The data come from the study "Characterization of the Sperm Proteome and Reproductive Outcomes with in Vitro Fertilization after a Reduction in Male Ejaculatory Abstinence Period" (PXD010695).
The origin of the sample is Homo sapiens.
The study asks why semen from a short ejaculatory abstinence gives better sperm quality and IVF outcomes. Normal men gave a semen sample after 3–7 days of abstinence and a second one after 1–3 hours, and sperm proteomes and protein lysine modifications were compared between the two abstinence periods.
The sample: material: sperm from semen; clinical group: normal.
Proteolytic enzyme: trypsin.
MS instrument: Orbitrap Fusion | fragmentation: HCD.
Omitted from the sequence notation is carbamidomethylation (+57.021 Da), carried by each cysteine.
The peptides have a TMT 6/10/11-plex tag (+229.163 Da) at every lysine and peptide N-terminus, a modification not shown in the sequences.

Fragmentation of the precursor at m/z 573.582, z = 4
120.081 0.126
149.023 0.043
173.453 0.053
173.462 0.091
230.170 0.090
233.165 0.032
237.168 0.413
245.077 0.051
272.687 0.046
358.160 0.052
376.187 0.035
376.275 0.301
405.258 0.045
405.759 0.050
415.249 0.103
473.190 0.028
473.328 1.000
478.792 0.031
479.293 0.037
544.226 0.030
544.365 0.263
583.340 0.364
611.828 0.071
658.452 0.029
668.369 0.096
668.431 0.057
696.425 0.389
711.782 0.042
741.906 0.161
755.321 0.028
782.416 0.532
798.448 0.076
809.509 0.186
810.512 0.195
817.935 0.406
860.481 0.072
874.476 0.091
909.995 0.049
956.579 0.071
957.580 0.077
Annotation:
120.081 imm(F)
230.170 tag ion
237.168 y2++
272.687 y3++
376.187 int FID
376.275 y1
415.249 b2
473.328 y2
544.365 y3
583.340 b4
611.828 y9++
668.369 y10++
668.431 a5
696.425 b5
741.906 y11++
798.448 y12++
809.509 b6
810.512 b6 isotope
956.579 b7
957.580 b7 isotope
Candidate sequences:
1. NAPAIIFIDELDAIAPK + a sodium ion in place of a proton (+21.982 Da) (site open) - 0.90
Protein: Transitional endoplasmic reticulum ATPase (VCP, P55072)
Protein positions: 296-312
Protein's organism: Homo sapiens
Precursor neutral mass: 2290.299 Da